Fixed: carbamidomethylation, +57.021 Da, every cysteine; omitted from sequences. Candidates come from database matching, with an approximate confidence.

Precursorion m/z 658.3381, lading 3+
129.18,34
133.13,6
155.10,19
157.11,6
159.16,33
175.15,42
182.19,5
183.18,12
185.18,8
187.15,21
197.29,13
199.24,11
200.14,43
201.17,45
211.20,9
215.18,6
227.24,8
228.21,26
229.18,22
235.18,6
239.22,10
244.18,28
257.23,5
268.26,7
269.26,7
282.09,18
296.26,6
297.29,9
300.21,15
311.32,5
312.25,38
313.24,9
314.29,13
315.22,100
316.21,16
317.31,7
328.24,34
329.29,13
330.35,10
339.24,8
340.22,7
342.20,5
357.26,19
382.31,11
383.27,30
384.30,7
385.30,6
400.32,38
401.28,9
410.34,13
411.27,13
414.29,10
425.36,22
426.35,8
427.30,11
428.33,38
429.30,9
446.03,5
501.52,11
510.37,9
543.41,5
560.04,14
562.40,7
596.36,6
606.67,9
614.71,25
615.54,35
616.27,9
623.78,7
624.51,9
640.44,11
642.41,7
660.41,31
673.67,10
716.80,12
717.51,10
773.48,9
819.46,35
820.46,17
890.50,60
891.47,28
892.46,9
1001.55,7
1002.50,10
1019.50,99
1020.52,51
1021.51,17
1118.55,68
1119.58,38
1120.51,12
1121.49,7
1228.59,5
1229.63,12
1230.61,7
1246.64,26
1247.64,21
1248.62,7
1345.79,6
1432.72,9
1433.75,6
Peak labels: y1 at 175.15 | y2 at 312.25 | y3 at 425.36 | y4 at 562.40 | y6 at 819.46 | y7 at 890.50 | y7^2+ at 446.03 | y8 at 1019.50 | y9 at 1118.55 | y9^2+ at 560.04 | y10 at 1246.64 | y10^2+ at 623.78 | y11 at 1345.79 | y11^2+ at 673.67 | y12 at 1432.72 | y12^2+ at 716.80 | y13^2+ at 773.48 | b2 at 129.18 | b3 at 200.14 | b4 at 315.22 | y5-NH3 at 642.41 | y8-H2O at 1001.55 | y8-NH3 at 1002.50 | y10-H2O at 1228.59 | y10-NH3 at 1229.63 | b3-H2O at 182.19 | a5 at 400.32 | b9^2+ or b5 at 428.33 | y3 iso1 at 426.35 | y6 iso1 at 820.46 | y7 iso1 at 891.47 | y8 iso1 at 1020.52 | y9 iso1 at 1119.58 | y10-NH3 iso1 at 1230.61 | y10 iso1 at 1247.64 | y12 iso1 at 1433.75
Rank 1: AGADIISVQVEACPHLHR
P(correct): 0.99
Runners-up: none in contention
Monoisotopic mass: 1971.9949 Da
Share of listed intensity explained: 53%
Bonds covered: 15 of 17
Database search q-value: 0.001
Neutral mass: 1971.992 Da
Residues whose order the peaks leave open: A1-G2, C13-P14

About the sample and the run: Enzymatic digestion was performed using trypsin. Tandem mass spectra were obtained on Orbitrap Fusion by means of HCD fragmentation. Low-resolution MS/MS; allow 0.5 m/z on fragment masses.